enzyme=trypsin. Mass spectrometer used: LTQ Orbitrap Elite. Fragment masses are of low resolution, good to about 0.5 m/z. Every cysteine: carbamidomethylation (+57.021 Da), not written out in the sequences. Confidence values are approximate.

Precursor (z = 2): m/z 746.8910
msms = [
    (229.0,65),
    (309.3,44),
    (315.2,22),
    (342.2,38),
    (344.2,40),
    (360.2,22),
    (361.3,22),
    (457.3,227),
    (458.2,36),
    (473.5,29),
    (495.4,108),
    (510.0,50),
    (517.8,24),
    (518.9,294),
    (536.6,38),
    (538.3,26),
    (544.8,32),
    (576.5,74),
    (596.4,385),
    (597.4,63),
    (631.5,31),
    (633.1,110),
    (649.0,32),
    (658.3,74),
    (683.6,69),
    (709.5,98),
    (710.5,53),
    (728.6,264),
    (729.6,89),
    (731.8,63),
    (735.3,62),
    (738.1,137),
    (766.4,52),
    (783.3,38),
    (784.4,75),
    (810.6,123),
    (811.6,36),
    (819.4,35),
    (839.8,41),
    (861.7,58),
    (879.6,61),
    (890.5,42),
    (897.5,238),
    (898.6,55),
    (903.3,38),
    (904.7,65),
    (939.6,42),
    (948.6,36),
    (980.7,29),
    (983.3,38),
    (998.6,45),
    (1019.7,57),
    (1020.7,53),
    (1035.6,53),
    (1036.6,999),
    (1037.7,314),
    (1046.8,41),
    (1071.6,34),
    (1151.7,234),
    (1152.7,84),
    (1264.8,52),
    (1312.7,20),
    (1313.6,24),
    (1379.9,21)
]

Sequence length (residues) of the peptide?
12 residues in total.

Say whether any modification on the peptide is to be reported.
Yes. Modification(s): a heavy SILAC label on R12.

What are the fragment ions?
309.3 y2 +QR(+6.02), 495.4 y3 +W, 596.4 y4 +T, 709.5 y5 +I, 810.6 y6 +T, 939.6 y7 +E, 1036.6 y8 +P, 518.9 y8++, 1151.7 y9 +D, 576.5 y9++, 1264.8 y10 +I, 633.1 y10++, 1379.9 y11 +D, 229.0 b2 +LD, 342.2 b3 +I, 457.3 b4 +D, 784.4 b7 +PET, 897.5 b8 +I, 998.6 b9 +T, 1312.7 b11 +WQ, 766.4 b7-H2O, 879.6 b8-H2O, 738.1 prec-H2O++, 458.2 b4 isotope, 597.4 y4 isotope, 710.5 y5 isotope, 811.6 y6 isotope, 898.6 b8 isotope, 1037.7 y8 isotope, 1152.7 y9 isotope

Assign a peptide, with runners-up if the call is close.
* LDIDPETITWQR(+6.02) (confidence 99%)